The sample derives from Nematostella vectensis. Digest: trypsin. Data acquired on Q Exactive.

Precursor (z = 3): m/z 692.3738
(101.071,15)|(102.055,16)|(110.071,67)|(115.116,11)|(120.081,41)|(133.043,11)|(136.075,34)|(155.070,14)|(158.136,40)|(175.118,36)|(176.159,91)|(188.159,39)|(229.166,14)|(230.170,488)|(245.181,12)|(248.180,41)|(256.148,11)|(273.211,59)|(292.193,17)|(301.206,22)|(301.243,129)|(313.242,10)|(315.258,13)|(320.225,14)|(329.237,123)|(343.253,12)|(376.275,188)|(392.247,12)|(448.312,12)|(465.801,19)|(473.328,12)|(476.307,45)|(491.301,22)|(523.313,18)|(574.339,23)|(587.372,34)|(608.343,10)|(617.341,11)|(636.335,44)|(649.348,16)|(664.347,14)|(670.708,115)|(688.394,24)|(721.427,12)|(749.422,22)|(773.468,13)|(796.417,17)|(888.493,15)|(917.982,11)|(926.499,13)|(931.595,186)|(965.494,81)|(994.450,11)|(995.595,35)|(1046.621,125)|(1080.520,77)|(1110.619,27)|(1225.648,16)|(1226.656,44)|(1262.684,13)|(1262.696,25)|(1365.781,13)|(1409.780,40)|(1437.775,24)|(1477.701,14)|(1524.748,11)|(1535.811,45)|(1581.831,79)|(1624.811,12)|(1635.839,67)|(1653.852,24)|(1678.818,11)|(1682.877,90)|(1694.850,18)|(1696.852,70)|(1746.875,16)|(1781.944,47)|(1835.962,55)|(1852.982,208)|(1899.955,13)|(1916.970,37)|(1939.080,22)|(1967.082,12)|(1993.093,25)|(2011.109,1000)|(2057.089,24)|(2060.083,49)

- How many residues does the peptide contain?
  Peptide length = 11 residues.

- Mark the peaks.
  376.275 -> y1 +K(+229.16); 491.301 -> y2 +D; 995.595 -> y4 +K(+229.16)M(+15.99); 1110.619 -> y5 +D; 1225.648 -> y6 +D; 1746.875 -> y10; 329.237 -> b1 +(+229.16)-V; 476.307 -> b2 +F; 636.335 -> b3 +C(+57.02); 749.422 -> b4 +I; 965.494 -> b6 +TD; 1080.520 -> b7 +D; 1437.775 -> b8 +K(+229.16); 574.339 -> y3-CH4SO; 931.595 -> y4-CH4SO; 1046.621 -> y5-CH4SO; 1262.696 -> y7-CH4SO; 1535.811 -> y9-CH4SO; 1682.877 -> y10-CH4SO; 1635.839 -> b10-CH4SO; 301.243 -> a1; 448.312 -> a2; 608.343 -> a3; 721.427 -> a4; 1409.780 -> a8; 120.081 -> immonium F; 133.043 -> immonium C(cam); 230.170 -> whole tag

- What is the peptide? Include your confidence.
  (+229.16)-VFC(+57.02)ITDDK(+229.16)M(+15.99)DK(+229.16), probability 0.99

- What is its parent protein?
  ZU5 domain-containing protein (NEMVEDRAFT_v1g92223, A7RSW5), residues 369 to 379 (shared; other genes: 1).

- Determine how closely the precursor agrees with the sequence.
  m/z (calc) = 692.3755; error = -2.5 ppm.